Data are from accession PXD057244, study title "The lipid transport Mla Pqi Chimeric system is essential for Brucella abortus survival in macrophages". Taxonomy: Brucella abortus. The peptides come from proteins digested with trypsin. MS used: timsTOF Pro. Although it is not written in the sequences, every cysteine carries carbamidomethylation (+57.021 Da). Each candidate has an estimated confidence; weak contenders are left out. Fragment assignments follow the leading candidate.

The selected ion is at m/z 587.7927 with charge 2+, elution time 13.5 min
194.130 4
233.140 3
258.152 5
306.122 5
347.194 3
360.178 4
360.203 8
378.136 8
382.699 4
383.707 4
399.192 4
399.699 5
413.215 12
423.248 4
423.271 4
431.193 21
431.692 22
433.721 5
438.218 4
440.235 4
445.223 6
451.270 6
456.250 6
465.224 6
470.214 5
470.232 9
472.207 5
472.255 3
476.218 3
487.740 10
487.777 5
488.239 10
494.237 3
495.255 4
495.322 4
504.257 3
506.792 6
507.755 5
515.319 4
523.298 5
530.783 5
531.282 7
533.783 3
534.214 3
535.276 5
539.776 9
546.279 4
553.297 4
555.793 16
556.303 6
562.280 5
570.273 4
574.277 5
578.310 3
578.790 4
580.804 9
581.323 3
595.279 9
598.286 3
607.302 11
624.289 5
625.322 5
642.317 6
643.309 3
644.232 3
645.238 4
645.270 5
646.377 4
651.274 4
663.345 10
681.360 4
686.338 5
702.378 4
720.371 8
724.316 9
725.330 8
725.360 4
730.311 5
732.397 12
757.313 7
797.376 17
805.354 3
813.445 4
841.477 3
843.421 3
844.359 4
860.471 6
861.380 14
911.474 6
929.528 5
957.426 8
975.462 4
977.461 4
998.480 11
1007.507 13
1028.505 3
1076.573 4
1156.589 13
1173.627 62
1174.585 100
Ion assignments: y3 (347.194) | y4 (494.237) | y5 (595.279) | y6 (724.316) | y7 (861.380) | y7(2+) (431.193) | y8(2+) (487.740) | b4 (451.270) | b6 (681.360) | b8 (957.426) | y4-18 (476.218) | y5-64 (531.282) | y7-17 (844.359) | y7-64(2+) (399.192) | y9-18(2+) (535.276) | b6-18 (663.345) | b8-18(2+) (470.214) | a4 (423.271) | precursor-64(2+) (555.793) | precursor-18(2+) (578.790) | precursor (1174.585) | y7(2+)+i (431.692) | y8(2+)+i (488.239)
Call: SLLHETM[Oxidation]EAK
Chance of being right: 99%
Also possible: none found
Molecular formula: C49H83N13O18S
Calculated monoisotopic mass: 1173.5700 Da
Protein: Glutathione reductase (gor, Q57DB7)
Location: 215-224